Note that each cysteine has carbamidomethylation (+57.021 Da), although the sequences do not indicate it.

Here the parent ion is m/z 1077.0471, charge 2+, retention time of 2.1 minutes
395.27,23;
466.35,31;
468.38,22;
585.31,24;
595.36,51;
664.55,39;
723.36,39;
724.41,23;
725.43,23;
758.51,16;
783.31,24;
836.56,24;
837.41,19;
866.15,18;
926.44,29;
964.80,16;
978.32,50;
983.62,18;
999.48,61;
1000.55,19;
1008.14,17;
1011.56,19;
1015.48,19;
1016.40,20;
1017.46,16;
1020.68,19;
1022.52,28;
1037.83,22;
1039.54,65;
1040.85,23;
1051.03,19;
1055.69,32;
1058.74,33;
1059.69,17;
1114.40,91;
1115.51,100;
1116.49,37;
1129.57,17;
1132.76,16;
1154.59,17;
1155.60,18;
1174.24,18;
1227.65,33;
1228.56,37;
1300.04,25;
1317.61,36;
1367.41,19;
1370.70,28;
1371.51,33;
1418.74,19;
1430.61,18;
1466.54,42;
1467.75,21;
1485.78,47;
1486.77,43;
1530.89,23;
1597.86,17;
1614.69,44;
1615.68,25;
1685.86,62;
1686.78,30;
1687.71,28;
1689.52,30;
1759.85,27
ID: LGLALAEDE(+14.02)IDYLQEAFTK
Conf.: very likely, 90%
Mods: methylation on E9; Elemental formula: C98H153N21O33; Mass error: -6.6 ppm; Bond coverage: 13 of 18; Precursor neutral mass: 2152.080 Da
Peak labels:
y3: 395.27
y4: 466.35
b5: 468.38
y5: 595.36
y6: 723.36
y6 isotope: 724.41
b8: 783.31
y7: 836.56
b9: 926.44
y8: 999.48
y8 isotope: 1000.55
a10 or y18-H2O++: 1011.56
y18++: 1020.68
b10: 1039.54
y9: 1114.40
b11: 1154.59
y10: 1227.65
b12: 1317.61
y11: 1370.70
b13: 1430.61
y12: 1485.78
y12 isotope: 1486.77
y13: 1614.69
y13 isotope: 1615.68
y14: 1685.86
y14 isotope: 1686.78

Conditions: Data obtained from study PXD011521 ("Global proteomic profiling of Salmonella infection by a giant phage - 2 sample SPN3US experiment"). The protease used was trypsin. Tandem mass spectra were obtained on LTQ Orbitrap Velos. Low-resolution MS/MS; allow 0.5 m/z on fragment masses.